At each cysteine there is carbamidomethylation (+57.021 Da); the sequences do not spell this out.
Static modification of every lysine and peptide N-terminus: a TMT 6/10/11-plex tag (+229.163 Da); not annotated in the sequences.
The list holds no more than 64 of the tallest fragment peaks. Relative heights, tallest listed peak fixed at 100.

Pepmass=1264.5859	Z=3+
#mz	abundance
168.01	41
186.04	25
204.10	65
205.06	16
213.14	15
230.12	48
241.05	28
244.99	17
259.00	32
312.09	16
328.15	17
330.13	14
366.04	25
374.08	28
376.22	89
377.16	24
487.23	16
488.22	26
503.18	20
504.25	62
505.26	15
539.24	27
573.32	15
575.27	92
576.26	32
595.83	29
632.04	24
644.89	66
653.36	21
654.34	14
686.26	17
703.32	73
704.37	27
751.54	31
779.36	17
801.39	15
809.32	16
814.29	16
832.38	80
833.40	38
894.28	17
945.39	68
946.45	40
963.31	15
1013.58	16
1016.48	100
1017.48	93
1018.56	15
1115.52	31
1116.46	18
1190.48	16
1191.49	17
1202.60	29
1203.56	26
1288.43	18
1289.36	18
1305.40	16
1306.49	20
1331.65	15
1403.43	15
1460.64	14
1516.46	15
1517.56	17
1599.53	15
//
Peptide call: GSNSGM[+15.9949]DS[+79.9663]NIDLTIVEDEEEESVALEQAQK
Match confidence: 99%
Mods: oxidation on M6 and phosphorylation on S8; Share of listed intensity explained: 67%; Taxon: Homo sapiens; Residues the ladder does not order: G1-S2, S4-M6, S8-I10, I14-E19
Fragment matches:
y7: 1016.48
y3: 575.27
y1: 376.22
y5: 832.38
y4: 703.32
y6: 945.39
b10 2+: 644.89
y2: 504.25
y6 M+1: 946.45
y5 M+1: 833.40
a1: 259.00
y3 M+1: 576.26
y8: 1115.52
b10-H3PO4 2+: 595.83
y9: 1202.60
b2: 374.08
y4 M+1: 704.37
y9 M+1: 1203.56
b3: 488.22
y1 M+1: 377.16
b10: 1288.43
y8 M+1: 1116.46
b10 M+1: 1289.36
b7: 894.28
y4-NH3: 686.26
b6: 779.36
b12 M+1: 1517.56
y5-H2O: 814.29
b13 2+: 809.32
b11-H3PO4: 1305.40
b10-H3PO4: 1190.48
y2-NH3: 487.23
b11: 1403.43
b13-H2O: 1599.53
b12: 1516.46
b8-H3PO4: 963.31
y2 M+1: 505.26
y10: 1331.65
y11: 1460.64

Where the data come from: Sample species: Homo sapiens. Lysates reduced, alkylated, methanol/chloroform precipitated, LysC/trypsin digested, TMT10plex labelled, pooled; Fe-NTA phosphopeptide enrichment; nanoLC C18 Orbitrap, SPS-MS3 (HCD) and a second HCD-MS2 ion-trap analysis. The sample: material: liver biopsy; clinical group: chronic hepatitis C virus infection; treatment: before and after direct-acting antiviral therapy mixed in TMT plex. Recorded on Orbitrap Fusion. Fragments were measured at unit resolution, so match them within 0.5 m/z.